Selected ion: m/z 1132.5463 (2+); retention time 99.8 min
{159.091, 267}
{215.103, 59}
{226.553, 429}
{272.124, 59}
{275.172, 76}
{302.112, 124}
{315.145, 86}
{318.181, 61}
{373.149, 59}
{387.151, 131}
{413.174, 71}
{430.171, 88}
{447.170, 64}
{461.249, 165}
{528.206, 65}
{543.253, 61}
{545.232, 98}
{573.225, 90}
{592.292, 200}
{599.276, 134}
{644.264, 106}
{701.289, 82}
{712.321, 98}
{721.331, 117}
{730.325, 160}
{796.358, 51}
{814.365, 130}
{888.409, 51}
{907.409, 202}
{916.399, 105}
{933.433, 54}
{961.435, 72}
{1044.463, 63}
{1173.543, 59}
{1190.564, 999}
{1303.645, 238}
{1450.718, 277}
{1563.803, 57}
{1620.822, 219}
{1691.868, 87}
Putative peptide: GDVDWAGLFIPSVWEMWQK [99%]
Mass error: +0.4 ppm | Cleavages seen: 13 of 18 | Species: Fervidobacterium pennivorans | Measured neutral mass: 2263.078 Da
Peak labels: y9+ 1190.56, y11+ 1450.72, imm. W 159.09, y10+ 1303.65, y13+ 1620.82, y6+ 907.41, y4+ 592.29, y3+ 461.25, internal PSVWEM 730.33, b4+ 387.15, b8+ 814.37, internal DW 302.11, y5+ 721.33, b6+ 644.26, a5+ 545.23, b5+ 573.23, internal DWAG 430.17, y14+ 1691.87, internal WQ 315.15, b7+ 701.29, y2+ 275.17, b9+ 961.44, internal WEM 447.17, internal GLF 318.18, y9-NH3+ 1173.54, internal DWA 373.15, b3+ 272.12, internal DV 215.10, y12+ 1563.80, b8-H2O+ 796.36

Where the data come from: Species: Fervidobacterium pennivorans DSM 9078. Sample conditions: strain: DSM 9078; genome: CP003260. Digestion: trypsin. Note that the instrument was Orbitrap Exploris 480.